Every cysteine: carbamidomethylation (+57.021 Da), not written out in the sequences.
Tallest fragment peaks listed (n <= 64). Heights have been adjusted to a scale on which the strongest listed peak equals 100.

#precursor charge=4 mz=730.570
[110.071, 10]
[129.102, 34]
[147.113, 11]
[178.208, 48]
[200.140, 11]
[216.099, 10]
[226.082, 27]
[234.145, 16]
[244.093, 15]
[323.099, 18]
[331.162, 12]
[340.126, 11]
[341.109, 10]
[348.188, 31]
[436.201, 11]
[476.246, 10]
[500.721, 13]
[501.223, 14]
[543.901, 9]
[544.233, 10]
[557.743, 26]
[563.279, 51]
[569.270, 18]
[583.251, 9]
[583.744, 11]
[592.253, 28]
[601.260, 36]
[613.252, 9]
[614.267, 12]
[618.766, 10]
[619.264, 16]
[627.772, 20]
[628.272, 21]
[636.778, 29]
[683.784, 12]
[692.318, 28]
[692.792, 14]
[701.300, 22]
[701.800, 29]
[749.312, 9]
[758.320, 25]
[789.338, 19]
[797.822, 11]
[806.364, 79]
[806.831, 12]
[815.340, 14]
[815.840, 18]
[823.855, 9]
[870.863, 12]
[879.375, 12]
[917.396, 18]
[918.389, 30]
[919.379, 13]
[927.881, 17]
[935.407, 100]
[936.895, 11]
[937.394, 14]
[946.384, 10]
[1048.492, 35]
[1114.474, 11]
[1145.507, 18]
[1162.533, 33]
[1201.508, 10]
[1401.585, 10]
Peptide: KTN(+0.98)SHTNSENSAENNQNLENESQNSK (more likely than not); alternatively KTNSHTN(+0.98)SENSAENNQNLENESQNSK (less likely)
The peaks do not settle the modification site.
Observed mass: 2918.251 Da
Marked peaks, taking the likeliest candidate:
| m/z | ion |
|---|---|
| 935.407 | y8 |
| 806.364 | y7 |
| 563.279 | y5 |
| 601.260 | b11 2+ |
| 1048.492 | y9 |
| 129.102 | y1-H2O |
| 1162.533 | y10 |
| 348.188 | y3 |
| 918.389 | y8-NH3 |
| 701.800 | b13 2+ iso1 |
| 636.778 | b12 2+ |
| 692.318 | y6 |
| 592.253 | b11-H2O 2+ |
| 226.082 | internal EN-H2O |
| 557.743 | b10 2+ |
| 758.320 | b14 2+ |
| 701.300 | b13 2+ |
| 628.272 | b12-H2O 2+ iso1 |
| 627.772 | b12-H2O 2+ |
| 789.338 | y7-NH3 |
| 1145.507 | y10-NH3 |
| 569.270 | b5 |
| 815.840 | b15 2+ iso1 |
| 917.396 | y8-H2O |
| 927.881 | b17-NH3 2+ |
| 234.145 | y2 |
| 244.093 | internal EN |
| 501.223 | b9 2+ iso1 |
| 815.340 | b15 2+ |
| 692.792 | b13-NH3 2+ |
| 500.721 | b9 2+ |
| 919.379 | y8-NH3 iso1 |
| 331.162 | y3-NH3 |
| 870.863 | b16-NH3 2+ |
| 806.831 | b15-NH3 2+ |
| 879.375 | b16 2+ |
| 147.113 | y1 |
| 1114.474 | b10 |
| 340.126 | internal N(+0.98)SH |
| 436.201 | b8 2+ |
| 476.246 | y4 |
| 1401.585 | b13 |
| 110.071 | immonium H |
| 216.099 | internal TN |
| 544.233 | b15 3+ iso1 |
| 1201.508 | b11 |
| 749.312 | b14-H2O 2+ |
| 543.901 | b15 3+ |

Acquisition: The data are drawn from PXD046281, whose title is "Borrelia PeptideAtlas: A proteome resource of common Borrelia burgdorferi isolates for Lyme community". Source species: Borreliella burgdorferi. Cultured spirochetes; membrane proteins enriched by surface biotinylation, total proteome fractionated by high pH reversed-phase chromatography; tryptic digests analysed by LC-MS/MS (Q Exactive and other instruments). Recorded for this sample: run type: fraction series; strain: B31-5A4; extract: total proteome, high pH reversed-phase fractionation; fraction: fraction 5.